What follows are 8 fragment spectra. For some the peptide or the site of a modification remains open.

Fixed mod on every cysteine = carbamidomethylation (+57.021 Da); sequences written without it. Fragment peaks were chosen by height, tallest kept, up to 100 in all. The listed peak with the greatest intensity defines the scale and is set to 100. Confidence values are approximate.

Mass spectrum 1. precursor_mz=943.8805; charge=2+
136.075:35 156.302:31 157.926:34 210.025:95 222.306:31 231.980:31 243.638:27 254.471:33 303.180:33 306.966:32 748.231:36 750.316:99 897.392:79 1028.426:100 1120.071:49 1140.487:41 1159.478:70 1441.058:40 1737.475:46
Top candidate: none found

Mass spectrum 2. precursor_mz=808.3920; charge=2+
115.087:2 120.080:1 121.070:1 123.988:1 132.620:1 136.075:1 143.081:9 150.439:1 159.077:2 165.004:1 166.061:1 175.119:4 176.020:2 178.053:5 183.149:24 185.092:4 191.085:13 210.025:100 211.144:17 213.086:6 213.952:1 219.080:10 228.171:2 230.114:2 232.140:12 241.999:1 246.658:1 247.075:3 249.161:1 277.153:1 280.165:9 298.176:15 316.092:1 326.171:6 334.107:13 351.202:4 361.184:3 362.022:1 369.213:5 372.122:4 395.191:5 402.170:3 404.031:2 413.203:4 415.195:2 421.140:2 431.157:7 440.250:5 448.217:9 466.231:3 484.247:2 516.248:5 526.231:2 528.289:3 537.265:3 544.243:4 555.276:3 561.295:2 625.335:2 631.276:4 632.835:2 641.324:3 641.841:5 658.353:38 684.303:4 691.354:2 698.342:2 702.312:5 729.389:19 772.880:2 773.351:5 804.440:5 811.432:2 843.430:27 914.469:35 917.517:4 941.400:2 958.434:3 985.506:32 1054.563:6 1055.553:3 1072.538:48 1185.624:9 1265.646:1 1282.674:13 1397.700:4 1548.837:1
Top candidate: SMDP(+15.99)LAAANAPISEGR
Estimated probability: 0.99
Peak annotations: 115.087 = internal AA-CO, 143.081 = internal AA, 175.119 = y1, 183.149 = internal PI-CO, 191.085 = a2, 211.144 = internal PI, 219.080 = b2, 232.140 = y2, 247.075 = internal MD, 298.176 = internal P(+15.99)LA, 316.092 = b3-H2O, 334.107 = b3, 361.184 = y3, 369.213 = internal P(+15.99)LAA, 413.203 = internal DP(+15.99)LA, 440.250 = internal P(+15.99)LAAA, 448.217 = y4, 484.247 = y10-H2O^2, 561.295 = y5, 631.276 = b6, 632.835 = y13-H2O^2, 641.324 = y6-NH3, 641.841 = y13^2, 658.353 = y6, 684.303 = b7-H2O, 702.312 = b7, 729.389 = y7, 773.351 = b8, 843.430 = y8, 914.469 = y9, 941.400 = b10-NH3, 958.434 = b10, 985.506 = y10, 1265.646 = y13-NH3, 1282.674 = y13, 1397.700 = y14

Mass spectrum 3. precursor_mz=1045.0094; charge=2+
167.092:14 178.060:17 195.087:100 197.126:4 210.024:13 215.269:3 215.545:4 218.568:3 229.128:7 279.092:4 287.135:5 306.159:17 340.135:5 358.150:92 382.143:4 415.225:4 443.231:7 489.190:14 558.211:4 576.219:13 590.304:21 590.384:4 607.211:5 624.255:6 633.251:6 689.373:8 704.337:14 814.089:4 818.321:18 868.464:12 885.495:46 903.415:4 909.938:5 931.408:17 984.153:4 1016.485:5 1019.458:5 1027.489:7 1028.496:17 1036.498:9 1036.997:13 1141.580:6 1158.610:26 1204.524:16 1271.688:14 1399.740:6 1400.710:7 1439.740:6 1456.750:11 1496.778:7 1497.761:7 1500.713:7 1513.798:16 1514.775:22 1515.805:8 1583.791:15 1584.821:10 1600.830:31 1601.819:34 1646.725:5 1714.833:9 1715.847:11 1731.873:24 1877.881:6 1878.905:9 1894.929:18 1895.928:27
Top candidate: GHYMSGGQLLCPVVFRGPN
Estimated probability: 0.99
Peak annotations: 167.092 = a2, 195.087 = b2, 197.126 = internal PV, 287.135 = y3, 340.135 = b3-H2O, 358.150 = b3, 382.143 = internal YMS, 443.231 = y4, 489.190 = b4, 558.211 = b5-H2O, 576.219 = b5, 590.304 = y5, 633.251 = b6, 689.373 = y6, 818.321 = b8, 868.464 = y8-NH3, 885.495 = y8, 903.415 = a9, 931.408 = b9, 1016.485 = y18^2, 1028.496 = y9-NH3, 1036.498 = p-NH3^2, 1036.997 = p-NH3^2 isotope, 1141.580 = y10-NH3, 1158.610 = y10, 1204.524 = b11, 1271.688 = y11, 1399.740 = y12, 1439.740 = y13-NH3, 1456.750 = y13, 1496.778 = y14-NH3, 1497.761 = y14-NH3 isotope, 1513.798 = y14, 1583.791 = y15-NH3, 1600.830 = y15, 1601.819 = y15 isotope, 1714.833 = y16-NH3, 1715.847 = y16-NH3 isotope, 1731.873 = y16, 1877.881 = y17-NH3, 1878.905 = y17-NH3 isotope, 1894.929 = y17, 1895.928 = y17 isotope

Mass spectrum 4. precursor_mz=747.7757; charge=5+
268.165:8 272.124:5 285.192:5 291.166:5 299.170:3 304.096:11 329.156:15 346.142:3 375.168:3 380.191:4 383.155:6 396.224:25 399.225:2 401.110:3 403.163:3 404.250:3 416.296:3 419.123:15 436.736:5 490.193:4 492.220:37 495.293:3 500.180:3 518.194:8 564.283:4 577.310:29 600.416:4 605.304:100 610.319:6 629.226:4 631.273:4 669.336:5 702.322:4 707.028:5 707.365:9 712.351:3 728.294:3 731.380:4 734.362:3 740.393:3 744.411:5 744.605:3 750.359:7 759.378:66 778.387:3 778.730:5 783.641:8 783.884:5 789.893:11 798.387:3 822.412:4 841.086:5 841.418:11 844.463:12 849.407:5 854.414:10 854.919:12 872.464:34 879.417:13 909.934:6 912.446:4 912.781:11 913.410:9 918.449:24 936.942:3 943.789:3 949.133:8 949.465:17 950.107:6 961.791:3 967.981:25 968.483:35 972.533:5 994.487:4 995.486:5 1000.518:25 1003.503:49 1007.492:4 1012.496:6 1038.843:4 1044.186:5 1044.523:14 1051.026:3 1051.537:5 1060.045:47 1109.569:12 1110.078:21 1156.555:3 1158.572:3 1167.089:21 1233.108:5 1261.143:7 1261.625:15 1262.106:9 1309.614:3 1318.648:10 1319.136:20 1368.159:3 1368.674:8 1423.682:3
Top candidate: RGDYIPGLQVDGMDVLAVQEGTRWAKEWCLSGK
Estimated probability: 0.99
Peak annotations: 268.165 = internal IPG, 272.124 = internal VDG, 291.166 = y3, 299.170 = internal GLQ, 304.096 = internal DGM, 329.156 = b3, 346.142 = internal MDV, 380.191 = b7^2, 396.224 = internal PGLQ, 399.225 = internal DVLA, 403.163 = internal VDGM, 404.250 = y4, 419.123 = internal DGMD, 436.736 = b8^2, 492.220 = b4, 495.293 = internal PGLQV, 564.283 = y5, 577.310 = a5, 605.304 = b5, 610.319 = internal PGLQVD, 669.336 = y17^3, 707.028 = y18^3, 707.365 = y18^3 isotope, 731.380 = a7, 750.359 = y6, 759.378 = b7, 778.387 = y20^3, 778.730 = y20^3 isotope, 789.893 = y13^2, 841.086 = y22^3, 841.418 = y22^3 isotope, 844.463 = a8, 854.414 = y14^2, 854.919 = y14^2 isotope, 872.464 = b8, 879.417 = y7, 909.934 = y15-NH3^2, 912.446 = y24^3, 912.781 = y24^3 isotope, 918.449 = y15^2, 967.981 = y16^2, 968.483 = y16^2 isotope, 972.533 = a9, 994.487 = y17-H2O^2, 1000.518 = b9, 1003.503 = y17^2, 1007.492 = y8, 1044.186 = y28^3, 1044.523 = y28^3 isotope, 1051.026 = y18-H2O^2, 1051.537 = y18-NH3^2, 1060.045 = y18^2, 1109.569 = y19^2, 1110.078 = y19^2 isotope, 1158.572 = y20-NH3^2, 1167.089 = y20^2, 1261.143 = y22^2, 1261.625 = y22^2 isotope, 1262.106 = y22^2 2nd isotope, 1309.614 = y23-H2O^2, 1318.648 = y23^2, 1319.136 = y23^2 isotope, 1368.159 = y24^2, 1368.674 = y24^2 isotope, 1423.682 = y25-NH3^2

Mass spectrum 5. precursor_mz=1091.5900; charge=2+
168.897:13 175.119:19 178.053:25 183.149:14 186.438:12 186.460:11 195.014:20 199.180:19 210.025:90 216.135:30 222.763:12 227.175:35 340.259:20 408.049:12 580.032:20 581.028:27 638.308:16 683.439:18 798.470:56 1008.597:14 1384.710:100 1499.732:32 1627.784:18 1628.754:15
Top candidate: no reliable match

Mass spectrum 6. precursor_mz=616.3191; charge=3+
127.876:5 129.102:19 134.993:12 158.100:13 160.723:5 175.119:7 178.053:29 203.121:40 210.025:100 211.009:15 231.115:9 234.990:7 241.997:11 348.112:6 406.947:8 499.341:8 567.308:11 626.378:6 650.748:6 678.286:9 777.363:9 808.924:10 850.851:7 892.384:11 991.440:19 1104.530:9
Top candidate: not identified

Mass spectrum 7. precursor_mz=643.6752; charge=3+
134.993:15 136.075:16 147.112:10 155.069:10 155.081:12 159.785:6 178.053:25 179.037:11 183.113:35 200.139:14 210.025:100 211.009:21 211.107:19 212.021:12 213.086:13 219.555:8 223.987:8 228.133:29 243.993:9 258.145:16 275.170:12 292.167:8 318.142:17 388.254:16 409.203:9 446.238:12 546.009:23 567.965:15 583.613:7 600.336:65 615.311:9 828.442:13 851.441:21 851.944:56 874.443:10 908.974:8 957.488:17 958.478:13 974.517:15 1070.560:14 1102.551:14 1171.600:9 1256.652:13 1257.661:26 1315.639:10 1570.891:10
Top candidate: NPK(+42.01)YKWLEVEPDIQK
Estimated probability: 0.70
Alternative assignments: NPKYK(+42.01)WLEVEPDIQK (prob. 0.25); (+42.01)-NPKYKWLEVEPDIQK (prob. 0.05)
Peak annotations, taking the likeliest candidate: 136.075 = imm. Y, 147.112 = y1, 258.145 = y2-NH3, 275.170 = y2, 388.254 = y3, 600.336 = y5, 828.442 = y7, 957.488 = y8, 958.478 = y8 isotope, 1070.560 = y9, 1256.652 = y10

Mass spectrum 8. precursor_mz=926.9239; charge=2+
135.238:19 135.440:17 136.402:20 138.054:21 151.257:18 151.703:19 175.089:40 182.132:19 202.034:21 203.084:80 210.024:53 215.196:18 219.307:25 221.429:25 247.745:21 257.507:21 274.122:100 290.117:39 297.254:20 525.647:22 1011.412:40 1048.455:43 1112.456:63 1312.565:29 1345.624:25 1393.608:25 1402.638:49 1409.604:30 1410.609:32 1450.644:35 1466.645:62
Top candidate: none found

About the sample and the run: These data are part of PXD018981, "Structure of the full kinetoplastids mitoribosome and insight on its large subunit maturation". Species in the dataset: Leishmania tarentolae and Trypanosoma cruzi cruzi. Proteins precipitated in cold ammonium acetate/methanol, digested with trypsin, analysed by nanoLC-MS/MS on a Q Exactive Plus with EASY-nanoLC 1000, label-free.